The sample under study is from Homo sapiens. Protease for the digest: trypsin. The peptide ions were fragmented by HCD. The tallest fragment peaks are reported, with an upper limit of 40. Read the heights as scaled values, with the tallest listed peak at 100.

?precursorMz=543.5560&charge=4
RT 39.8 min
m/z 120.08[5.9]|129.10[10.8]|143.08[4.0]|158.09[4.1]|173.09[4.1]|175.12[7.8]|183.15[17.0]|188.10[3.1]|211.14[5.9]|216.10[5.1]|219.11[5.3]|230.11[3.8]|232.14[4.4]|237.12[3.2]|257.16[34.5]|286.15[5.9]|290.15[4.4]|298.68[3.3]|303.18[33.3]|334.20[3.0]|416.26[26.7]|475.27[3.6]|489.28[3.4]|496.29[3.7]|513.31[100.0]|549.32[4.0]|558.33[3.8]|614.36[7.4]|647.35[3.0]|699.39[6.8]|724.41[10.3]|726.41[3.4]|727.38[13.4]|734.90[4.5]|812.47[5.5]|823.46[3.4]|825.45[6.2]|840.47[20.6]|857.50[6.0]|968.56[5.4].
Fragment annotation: y(1) 175.12; y(2) 232.14; y(3) 303.18; y(4) 416.26; y(5) 513.31; y(5)++ 257.16; y(6) 614.36; b(2) 216.10; b(7) 727.38; b(8) 840.47; b(9) 968.56; y(1)-NH3 158.09; y(3)-NH3 286.15; y(5)-NH3 496.29; y(6)-H2O++ 298.68; y(7)-H2O++ 334.20; y(8)-H2O 724.41; y(9)-H2O 825.45; b(10)-H2O++ 549.32; b(15)-H2O++ 734.90; a(2) 188.10; a(7) 699.39; a(8) 812.47; AA internal 143.08; AT internal 173.09; PI-CO internal 183.15; PI internal 211.14; FA internal 219.11; ATG internal 230.11; FAA internal 290.15; imm. F 120.08
Plausible peptides:
1. NTGQRAVLKFAAATGATPIAGR | 99%
Modified residues: none | Molecular formula: C94H159N31O28 | Backbone bonds with an ion: 10 of 21 | Neutral mass: 2170.195 Da | Residues whose order the peaks leave open: N1-T2, G3-V7, F10-A16